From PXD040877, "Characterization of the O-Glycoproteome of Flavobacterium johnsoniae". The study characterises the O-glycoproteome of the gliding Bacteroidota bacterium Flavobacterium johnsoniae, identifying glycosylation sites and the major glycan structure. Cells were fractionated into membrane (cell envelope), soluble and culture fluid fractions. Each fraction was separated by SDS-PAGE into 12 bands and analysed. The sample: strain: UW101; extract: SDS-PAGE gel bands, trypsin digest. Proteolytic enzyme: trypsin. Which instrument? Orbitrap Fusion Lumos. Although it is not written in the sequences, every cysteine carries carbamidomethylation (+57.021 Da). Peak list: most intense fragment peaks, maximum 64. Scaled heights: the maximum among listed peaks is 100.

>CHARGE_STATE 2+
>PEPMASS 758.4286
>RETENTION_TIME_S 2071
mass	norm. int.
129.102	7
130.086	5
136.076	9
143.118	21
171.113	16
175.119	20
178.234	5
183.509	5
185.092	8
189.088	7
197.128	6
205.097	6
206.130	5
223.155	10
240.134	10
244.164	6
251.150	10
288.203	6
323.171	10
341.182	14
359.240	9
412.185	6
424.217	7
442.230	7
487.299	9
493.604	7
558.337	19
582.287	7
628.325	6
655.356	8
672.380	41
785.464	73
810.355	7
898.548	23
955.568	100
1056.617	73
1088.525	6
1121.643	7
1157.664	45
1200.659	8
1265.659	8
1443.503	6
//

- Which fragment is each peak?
    175.119 y1 +R
  288.203 y2 +I
  359.240 y3 +A
  487.299 y4 +Q
  558.337 y5 +A
  672.380 y6 +N
  785.464 y7 +L
  898.548 y8 +I
  955.568 y9 +G
  1056.617 y10 +T
  1157.664 y11 +T
  171.113 b2 +GL
  655.356 y6-NH3
  240.134 b3-H2O
  341.182 b4-H2O
  442.230 b5-H2O
  143.118 a2
  189.088 ST internal

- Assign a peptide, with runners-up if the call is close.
  GLSTTTGILNAQAIR, 0.99

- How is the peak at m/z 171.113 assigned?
  m/z 171.113 is labelled b2, which refers to the first 2 residues (GL), charge 1+.

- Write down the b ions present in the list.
  b2.

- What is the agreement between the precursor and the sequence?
  The expected m/z is 758.4281, making the error +0.7 ppm.